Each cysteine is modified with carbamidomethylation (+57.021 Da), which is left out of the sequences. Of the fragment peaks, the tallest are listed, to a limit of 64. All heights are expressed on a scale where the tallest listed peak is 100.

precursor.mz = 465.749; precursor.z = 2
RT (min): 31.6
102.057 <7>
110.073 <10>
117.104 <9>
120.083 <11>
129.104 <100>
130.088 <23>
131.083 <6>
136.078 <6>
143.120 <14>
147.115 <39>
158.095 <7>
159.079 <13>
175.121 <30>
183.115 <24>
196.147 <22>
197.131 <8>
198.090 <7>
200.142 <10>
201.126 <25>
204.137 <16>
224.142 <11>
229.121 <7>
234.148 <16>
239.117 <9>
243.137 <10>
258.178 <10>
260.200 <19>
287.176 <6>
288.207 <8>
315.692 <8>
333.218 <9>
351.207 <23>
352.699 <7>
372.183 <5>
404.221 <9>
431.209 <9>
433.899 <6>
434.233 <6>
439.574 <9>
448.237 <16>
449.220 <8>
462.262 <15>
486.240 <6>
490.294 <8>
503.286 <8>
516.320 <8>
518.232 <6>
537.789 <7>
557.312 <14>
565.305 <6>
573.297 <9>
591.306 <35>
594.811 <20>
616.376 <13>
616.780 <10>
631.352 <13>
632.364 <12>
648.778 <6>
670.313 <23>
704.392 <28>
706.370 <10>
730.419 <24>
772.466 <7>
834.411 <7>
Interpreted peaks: [(147.115, "y1 +K"), (260.200, "y2 +I"), (490.294, "y4 +TE"), (706.370, "y6 +SE"), (130.088, "y1-NH3"), (197.131, "a2")]
Sequences that fit:
- (pyro)-QLSETEIK - highly likely, 90%
Formula: C40H67N9O16
Backbone bonds with an ion: 4 of 7
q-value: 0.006
Species: Carnobacterium divergens
Order not fixed by the main ion series: Q1-L2, S3-E4, T5-E6

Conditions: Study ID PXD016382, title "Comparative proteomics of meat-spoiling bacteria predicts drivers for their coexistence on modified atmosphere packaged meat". The protease used was trypsin. Instrument: Q Exactive HF-X, HCD.